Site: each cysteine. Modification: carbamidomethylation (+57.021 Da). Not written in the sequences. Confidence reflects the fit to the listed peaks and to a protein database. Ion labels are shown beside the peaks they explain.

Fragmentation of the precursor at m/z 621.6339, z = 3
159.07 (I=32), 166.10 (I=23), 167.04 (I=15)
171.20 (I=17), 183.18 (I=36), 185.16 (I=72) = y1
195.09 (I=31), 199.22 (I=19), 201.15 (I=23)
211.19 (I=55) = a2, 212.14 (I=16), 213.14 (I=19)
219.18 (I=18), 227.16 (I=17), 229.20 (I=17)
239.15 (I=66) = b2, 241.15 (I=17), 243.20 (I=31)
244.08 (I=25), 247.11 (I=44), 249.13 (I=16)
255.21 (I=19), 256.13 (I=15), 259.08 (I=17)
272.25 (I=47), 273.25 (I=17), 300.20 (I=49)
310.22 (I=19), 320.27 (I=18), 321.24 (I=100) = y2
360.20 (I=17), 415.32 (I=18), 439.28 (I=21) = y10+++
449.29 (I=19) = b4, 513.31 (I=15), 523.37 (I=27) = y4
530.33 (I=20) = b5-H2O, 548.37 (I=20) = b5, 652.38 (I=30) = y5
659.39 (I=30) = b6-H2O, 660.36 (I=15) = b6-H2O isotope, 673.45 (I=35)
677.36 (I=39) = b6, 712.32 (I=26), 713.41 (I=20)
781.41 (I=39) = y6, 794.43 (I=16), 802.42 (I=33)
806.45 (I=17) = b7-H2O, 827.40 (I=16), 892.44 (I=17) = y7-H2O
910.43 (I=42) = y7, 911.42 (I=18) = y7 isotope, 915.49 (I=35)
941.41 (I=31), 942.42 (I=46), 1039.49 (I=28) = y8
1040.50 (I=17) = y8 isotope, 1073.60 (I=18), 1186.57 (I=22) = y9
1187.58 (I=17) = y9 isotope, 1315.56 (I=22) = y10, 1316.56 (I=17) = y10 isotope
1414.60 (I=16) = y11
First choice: HTPLVEFEEEESDK(+8)R(+10)
Confidence: 0.99
Could also be: n/a
Elemental formula: C67[13C]12H121N15[15N]6O30; Intensity explained: 45%; Protein match: Methylcrotonoyl-CoA carboxylase subunit alpha, mitochondrial (MCCC1, Q96RQ3); Species: Homo sapiens; Neutral mass: 1861.880 Da

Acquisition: Sample species: Homo sapiens. The instrument used was Orbitrap Fusion. Fragment masses are of low resolution, good to about 0.5 m/z.